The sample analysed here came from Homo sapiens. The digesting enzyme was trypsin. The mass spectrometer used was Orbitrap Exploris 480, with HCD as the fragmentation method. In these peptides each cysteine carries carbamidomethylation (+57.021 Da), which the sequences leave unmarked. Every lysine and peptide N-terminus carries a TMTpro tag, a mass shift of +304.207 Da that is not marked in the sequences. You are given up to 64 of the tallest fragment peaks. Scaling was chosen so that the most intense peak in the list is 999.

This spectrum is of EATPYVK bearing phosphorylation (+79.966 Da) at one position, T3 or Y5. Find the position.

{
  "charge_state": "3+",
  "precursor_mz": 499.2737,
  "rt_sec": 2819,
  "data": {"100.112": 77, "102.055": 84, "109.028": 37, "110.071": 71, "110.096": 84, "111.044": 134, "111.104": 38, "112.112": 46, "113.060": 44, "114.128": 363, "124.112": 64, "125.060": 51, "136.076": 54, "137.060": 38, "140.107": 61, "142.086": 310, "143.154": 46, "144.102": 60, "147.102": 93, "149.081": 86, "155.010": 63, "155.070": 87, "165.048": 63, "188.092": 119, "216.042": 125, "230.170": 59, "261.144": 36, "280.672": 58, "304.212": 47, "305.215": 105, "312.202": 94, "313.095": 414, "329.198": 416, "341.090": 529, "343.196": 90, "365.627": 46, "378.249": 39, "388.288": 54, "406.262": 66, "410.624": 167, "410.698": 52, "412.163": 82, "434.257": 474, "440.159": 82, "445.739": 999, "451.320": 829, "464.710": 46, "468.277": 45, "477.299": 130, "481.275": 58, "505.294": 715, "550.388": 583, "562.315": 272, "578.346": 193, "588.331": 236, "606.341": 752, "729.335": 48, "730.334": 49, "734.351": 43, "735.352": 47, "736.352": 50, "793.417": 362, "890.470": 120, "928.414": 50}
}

For y4++ at 445.739, b3 at 606.341 and y3 at 793.417, Y5 gives a match and placement on T3 gives none. Result: site Y5, EATPY(+79.97)VK.

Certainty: firm
Identified fragments:
| m/z | ion |
|---|---|
| 102.06 | immonium E |
| 136.08 | immonium Y |
| 216.04 | immonium Y(ph) |
| 305.22 | tag ion |
| 313.10 | int PY(+79.97)-CO |
| 341.09 | int PY(+79.97) |
| 406.26 | a1 |
| 434.26 | b1 |
| 440.16 | int PY(+79.97)V |
| 445.74 | y4++ |
| 451.32 | y1 |
| 477.30 | a2 |
| 505.29 | b2 |
| 550.39 | y2 |
| 578.35 | a3 |
| 588.33 | b3-H2O |
| 606.34 | b3 |
| 793.42 | y3 |
| 890.47 | y4 |
| 928.41 | b5-H2O |